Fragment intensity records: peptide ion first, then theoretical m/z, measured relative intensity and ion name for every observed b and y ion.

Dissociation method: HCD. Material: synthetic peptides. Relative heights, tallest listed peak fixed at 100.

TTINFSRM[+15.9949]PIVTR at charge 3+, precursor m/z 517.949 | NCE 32
    203.103   37 b2
    276.167   4 y2
    293.190   2 y5++
    316.187   2 b3
    375.235   13 y3
    444.758   5 y7++
    484.237   2 b8++
    488.274   14 y8++
    561.808   27 y9++
    577.298   2 b5
    585.372   15 y5
    618.830   97 y10++
    664.330   2 b6
    675.372   100 y11++
    725.895   18 y12++
    732.407   3 y6
    888.508   2 y7

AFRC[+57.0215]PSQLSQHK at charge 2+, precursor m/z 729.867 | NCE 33
    147.113   25 y1
    284.172   64 y2
    375.214   15 b3
    499.262   18 y4
    612.346   16 y5
    656.814   35 b11++
    847.388   21 b7
    924.490   19 y8
    960.472   29 b8
    1047.504   24 b9
    1175.563   100 b10

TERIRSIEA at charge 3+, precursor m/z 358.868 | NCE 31
    231.098   7 b2
    328.696   83 b5++
    372.212   100 b6++
    387.199   5 b3
    428.754   32 b7++
    487.275   3 y8++
    493.275   19 b8++
    500.283   3 b4
    743.416   3 b6